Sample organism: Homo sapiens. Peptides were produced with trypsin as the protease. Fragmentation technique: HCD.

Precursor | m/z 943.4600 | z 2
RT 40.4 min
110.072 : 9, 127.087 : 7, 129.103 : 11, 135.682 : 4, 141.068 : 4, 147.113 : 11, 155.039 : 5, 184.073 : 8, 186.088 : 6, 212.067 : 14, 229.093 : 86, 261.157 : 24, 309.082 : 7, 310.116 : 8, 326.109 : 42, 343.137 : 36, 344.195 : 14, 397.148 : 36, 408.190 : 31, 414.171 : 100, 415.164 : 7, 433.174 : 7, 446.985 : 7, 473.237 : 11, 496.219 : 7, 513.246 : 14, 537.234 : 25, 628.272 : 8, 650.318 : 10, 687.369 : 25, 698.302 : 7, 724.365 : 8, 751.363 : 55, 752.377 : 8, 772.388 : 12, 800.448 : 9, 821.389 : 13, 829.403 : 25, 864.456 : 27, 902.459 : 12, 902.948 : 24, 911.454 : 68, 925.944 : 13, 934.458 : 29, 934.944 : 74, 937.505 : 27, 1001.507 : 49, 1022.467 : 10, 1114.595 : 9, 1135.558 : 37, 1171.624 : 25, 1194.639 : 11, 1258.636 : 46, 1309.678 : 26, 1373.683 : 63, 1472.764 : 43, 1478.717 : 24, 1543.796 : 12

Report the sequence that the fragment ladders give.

With m/z 943.4600 and charge 2+, the precursor has a neutral mass of 1884.905 Da.

y series read C-terminus first; origin at water plus a proton (19.018):
y1 147.113: +128.095 = K
y2 261.157: +114.044 = N
y3 408.190: +147.033 = M(+15.99)
y4 537.234: +129.044 = E
y5 650.318: +113.084 = L/I
y6 751.363: +101.045 = T
y7 864.456: +113.093 = L/I
y8 1001.507: +137.051 = H
y9 1114.595: +113.088 = L/I
y10 1171.624: +57.029 = G
y11 1258.636: +87.012 = S
y12 1373.683: +115.047 = D
y13 1472.764: +99.081 = V
y14 1543.796: +71.032 = A
Going from the last y ion to the whole peptide (MH+): 342.12 = unidentified residues

b series from the N-terminal end, starting value H+ (1.007):
b2 229.093: +228.086 = a gap that could be M + P, or N + N
b3 343.137: +114.044 = N
b4 414.171: +71.034 = A
b5 513.246: +99.075 = V
b6 628.272: +115.026 = D
b? 1022.467: +394.195 = unidentified residues
b? 1135.558: +113.091 = L/I
b? 1478.717: +343.159 = unidentified residues
From: last b ion; to: whole peptide (MH+ - H2O); difference: 389.19 = unidentified residues

What the steps support is <228.086>NAVDSGLHLTLEM[+15.9949]NK; they leave the rest open. Read L as L or I.

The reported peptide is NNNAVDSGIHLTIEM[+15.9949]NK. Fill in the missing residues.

228.086 Da is NN, whose residues add up to 228.086.
Whole peptide: calculated 1884.900 Da, measured 1884.905.

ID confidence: 99%
Peak assignments:
ion	m/z
immonium H	110.072
y1-18	129.103
y1	147.113
internal NA	186.088
b2-17	212.067
b2	229.093
y2	261.157
b3-17	326.109
b3	343.137
y3-64	344.195
b4-17	397.148
y3	408.190
b4	414.171
y4-64	473.237
b5-17	496.219
b5	513.246
y4	537.234
b6	628.272
y5	650.318
y6-64	687.369
y6	751.363
y14(2+)	772.388
y7-64	800.448
y15(2+)	829.403
y7	864.456
precursor-64(2+)	911.454
precursor-18(2+)	934.458
precursor-17(2+)	934.944
y8-64	937.505
y8	1001.507
b10	1022.467
y9	1114.595
b11	1135.558
y10	1171.624
y11	1258.636
y12-64	1309.678
y12	1373.683
y13	1472.764
b14	1478.717
y14	1543.796